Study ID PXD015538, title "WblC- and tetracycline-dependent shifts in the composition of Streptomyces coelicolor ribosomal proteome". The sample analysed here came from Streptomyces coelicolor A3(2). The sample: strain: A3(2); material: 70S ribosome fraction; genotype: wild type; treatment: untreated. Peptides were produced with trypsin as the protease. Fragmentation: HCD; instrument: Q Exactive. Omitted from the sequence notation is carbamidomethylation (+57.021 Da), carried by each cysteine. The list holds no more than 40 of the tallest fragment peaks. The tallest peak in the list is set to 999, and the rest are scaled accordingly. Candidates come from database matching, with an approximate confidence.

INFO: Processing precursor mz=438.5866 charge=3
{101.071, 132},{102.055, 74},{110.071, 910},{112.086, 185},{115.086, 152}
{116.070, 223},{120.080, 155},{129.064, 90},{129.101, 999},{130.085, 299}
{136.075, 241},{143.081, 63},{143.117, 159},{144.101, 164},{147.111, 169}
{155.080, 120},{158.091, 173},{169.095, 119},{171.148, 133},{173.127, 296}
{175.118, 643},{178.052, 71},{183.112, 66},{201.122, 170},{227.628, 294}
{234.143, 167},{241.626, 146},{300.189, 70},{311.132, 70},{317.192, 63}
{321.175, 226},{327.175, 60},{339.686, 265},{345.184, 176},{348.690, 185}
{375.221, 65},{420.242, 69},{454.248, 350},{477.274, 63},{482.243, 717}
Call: RTSHITVVVSSK
ID confidence: very high
Elemental formula: C56H100N18O18; Monoisotopic mass: 1312.7463 Da; Precursor error: -6.3 ppm; Explained intensity: 57%; Source protein: Large ribosomal subunit protein uL22 (rplV, Q9L0D5); Location: 100-111; Observed mass: 1312.738 Da
What each peak is: 129.101 = y1-H2O, 110.071 = imm. H, 482.243 = b4, 454.248 = a4, 130.085 = y1-NH3, 339.686 = b6-H2O++, 321.175 = y3, 112.086 = imm. R-NH3, 348.690 = b6++, 345.184 = b3, 147.111 = y1, 234.143 = y2, 241.626 = b4++, 300.189 = internal-TVV, 420.242 = y4, 317.192 = a3, 327.175 = b3-H2O